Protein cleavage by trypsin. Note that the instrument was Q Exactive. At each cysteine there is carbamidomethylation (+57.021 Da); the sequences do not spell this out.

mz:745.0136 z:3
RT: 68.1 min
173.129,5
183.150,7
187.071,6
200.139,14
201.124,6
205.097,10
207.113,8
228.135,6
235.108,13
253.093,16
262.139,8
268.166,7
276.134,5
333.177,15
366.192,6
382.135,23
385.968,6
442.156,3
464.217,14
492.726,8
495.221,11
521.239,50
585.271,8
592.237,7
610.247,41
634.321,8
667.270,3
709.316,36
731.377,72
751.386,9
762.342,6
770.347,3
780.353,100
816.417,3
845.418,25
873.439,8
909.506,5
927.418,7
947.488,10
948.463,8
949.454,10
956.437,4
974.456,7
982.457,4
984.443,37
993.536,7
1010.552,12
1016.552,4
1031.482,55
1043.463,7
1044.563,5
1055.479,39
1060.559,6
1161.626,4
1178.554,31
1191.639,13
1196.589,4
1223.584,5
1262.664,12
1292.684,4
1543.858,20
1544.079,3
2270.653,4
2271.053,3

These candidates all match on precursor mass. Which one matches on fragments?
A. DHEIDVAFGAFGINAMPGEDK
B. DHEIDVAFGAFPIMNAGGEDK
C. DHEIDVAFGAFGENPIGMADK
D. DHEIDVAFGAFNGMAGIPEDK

C, which is DHEIDVAFGAFGENPIGMADK. How many b and y ions match? 15 for A, 14 for B, 21 for C and 14 for D.

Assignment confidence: 0.99
What each peak is:
int. GE: 187.071
int. FG: 205.097
b2: 253.093
y2: 262.139
int. PIG: 268.166
int. AFG: 276.134
y3: 333.177
y7++: 366.192
b3: 382.135
y4: 464.217
b9++: 492.726
b4: 495.221
y5: 521.239
int. PIGMAD: 585.271
b5-H2O: 592.237
b5: 610.247
y6: 634.321
b6: 709.316
y7: 731.377
b7-H2O: 762.342
b7: 780.353
y8: 845.418
b8: 927.418
y9: 974.456
y19-NH3++: 982.457
b9: 984.443
y10: 1031.482
b10: 1055.479
y11: 1178.554